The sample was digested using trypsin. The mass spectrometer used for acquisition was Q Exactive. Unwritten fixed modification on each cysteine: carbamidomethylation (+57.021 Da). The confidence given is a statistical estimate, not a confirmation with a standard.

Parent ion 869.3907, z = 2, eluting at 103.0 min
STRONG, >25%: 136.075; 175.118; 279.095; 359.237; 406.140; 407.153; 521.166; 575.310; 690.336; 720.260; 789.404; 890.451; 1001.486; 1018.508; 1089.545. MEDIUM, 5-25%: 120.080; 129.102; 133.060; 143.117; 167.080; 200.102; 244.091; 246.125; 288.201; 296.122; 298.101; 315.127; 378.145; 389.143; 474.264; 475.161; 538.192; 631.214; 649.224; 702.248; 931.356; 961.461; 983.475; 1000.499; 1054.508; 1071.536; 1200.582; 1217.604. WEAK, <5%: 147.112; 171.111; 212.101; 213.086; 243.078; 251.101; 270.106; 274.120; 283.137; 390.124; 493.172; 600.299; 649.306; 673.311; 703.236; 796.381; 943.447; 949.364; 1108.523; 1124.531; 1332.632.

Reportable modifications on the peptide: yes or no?
Yes, the following: cyclisation to pyroglutamate on the N-terminus.

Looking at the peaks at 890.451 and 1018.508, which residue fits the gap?
The residue matching the gap of 128.057 is glutamine (Q), residue mass 128.059.

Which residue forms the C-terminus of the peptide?
Arginine (R).

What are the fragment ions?
175.118 (y1 +R) | 288.201 (y2 +L) | 359.237 (y3 +A) | 474.264 (y4 +D) | 575.310 (y5 +T) | 690.336 (y6 +D) | 789.404 (y7 +V) | 890.451 (y8 +T) | 1018.508 (y9 +Q) | 1089.545 (y10 +A) | 1217.604 (y11 +Q) | 1332.632 (y12 +D) | 243.078 (b2 +[Gln->pyro-Glu]-QM) | 406.140 (b3 +Y) | 521.166 (b4 +D) | 649.224 (b5 +Q) | 720.260 (b6 +A) | 949.364 (b8 +QT) | 673.311 (y6-NH3) | 1000.499 (y9-H2O) | 1001.486 (y9-NH3) | 1071.536 (y10-H2O) | 1200.582 (y11-NH3) | 600.299 (y11-H2O++) | 631.214 (b5-H2O) | 702.248 (b6-H2O) | 703.236 (b6-NH3) | 931.356 (b8-H2O) | 378.145 (a3) | 493.172 (a4) | 200.102 (QA internal) | 244.091 (DQ internal) | 251.101 (YD-CO internal) | 279.095 (YD internal) | 315.127 (DQA internal) | 407.153 (YDQ internal) | 538.192 (MYDQ internal) | 136.075 (imm(Y))

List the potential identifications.
- [Gln->pyro-Glu]-QMYDQAQTVDTDALR | 99%

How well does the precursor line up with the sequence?
Calculation gives m/z 869.3911, hence an error of -0.4 ppm.

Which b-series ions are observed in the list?
b2, b3, b4, b5, b6 and b8.

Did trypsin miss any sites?
Zero.